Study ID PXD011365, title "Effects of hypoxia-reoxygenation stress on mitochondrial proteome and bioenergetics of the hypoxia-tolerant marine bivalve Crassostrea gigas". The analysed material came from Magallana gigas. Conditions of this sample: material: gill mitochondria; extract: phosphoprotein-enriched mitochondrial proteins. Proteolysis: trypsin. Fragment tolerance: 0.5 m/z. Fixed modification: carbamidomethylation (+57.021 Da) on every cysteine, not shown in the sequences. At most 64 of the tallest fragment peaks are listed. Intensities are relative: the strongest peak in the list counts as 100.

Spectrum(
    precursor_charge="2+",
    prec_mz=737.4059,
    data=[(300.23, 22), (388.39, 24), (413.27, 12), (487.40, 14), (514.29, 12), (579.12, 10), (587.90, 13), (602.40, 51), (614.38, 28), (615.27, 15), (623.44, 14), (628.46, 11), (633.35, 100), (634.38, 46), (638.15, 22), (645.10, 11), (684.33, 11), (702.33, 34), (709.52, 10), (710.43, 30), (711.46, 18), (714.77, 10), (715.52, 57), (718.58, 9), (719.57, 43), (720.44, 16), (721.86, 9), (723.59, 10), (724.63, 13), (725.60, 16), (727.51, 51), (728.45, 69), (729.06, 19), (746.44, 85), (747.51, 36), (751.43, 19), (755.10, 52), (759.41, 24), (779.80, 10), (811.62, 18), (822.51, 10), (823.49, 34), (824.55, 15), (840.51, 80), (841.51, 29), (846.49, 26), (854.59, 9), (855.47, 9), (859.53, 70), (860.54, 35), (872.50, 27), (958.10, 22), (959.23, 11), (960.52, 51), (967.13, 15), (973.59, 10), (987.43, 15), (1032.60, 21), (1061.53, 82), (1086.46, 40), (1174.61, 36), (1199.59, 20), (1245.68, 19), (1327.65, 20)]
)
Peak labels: 300.23 = b3, 388.39 = y3, 413.27 = b4, 487.40 = y4, 514.29 = b5, 587.90 = y10++, 602.40 = y5, 623.44 = y11++, 628.46 = b6, 715.52 = y6, 728.45 = precursor-H2O++, 759.41 = b7, 846.49 = y7, 854.59 = b8-H2O, 872.50 = b8, 960.52 = y8, 987.43 = b9, 1061.53 = y9, 1086.46 = b10, 1174.61 = y10, 1199.59 = b11, 1245.68 = y11, 1327.65 = b12
First choice: DLALTNMIDVLQK
Match confidence: 99%
Modified residues: none | Calculated monoisotopic mass: 1472.7909 Da | Error: +4.3 ppm | Explained intensity: 38% | Bond coverage: 11 of 12 | Order not shown by the fragments: D1-L2